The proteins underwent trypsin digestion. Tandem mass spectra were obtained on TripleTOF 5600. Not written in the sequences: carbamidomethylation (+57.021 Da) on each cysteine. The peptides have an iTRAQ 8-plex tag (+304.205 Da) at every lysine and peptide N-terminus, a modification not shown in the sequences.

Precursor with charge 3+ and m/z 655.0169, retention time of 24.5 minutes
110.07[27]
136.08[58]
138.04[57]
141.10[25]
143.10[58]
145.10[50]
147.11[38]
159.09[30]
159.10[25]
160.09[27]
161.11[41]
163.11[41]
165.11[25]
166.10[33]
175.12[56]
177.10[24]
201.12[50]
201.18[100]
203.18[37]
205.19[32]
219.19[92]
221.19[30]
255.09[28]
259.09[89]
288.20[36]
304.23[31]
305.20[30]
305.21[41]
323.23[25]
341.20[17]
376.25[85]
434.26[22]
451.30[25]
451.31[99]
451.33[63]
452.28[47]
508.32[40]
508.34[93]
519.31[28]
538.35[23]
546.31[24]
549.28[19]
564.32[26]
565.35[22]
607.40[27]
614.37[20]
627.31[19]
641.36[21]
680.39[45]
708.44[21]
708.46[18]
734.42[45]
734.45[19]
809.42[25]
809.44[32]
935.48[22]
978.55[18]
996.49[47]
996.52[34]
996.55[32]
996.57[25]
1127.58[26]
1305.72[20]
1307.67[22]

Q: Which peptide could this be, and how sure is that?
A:
1) ATSLGFDMQTVGK 0.99

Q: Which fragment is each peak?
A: 305.21 -> whole tag | 376.25 -> b1 | 451.31 -> y1 | 508.34 -> y2 | 546.31 -> b3-H2O | 564.32 -> b3 | 607.40 -> y3 | 708.46 -> y4 | 734.42 -> b5 | 996.52 -> b7 | 1127.58 -> b8

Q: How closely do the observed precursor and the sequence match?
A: The calculated value is m/z 655.0308, and the resulting error is -21.2 ppm.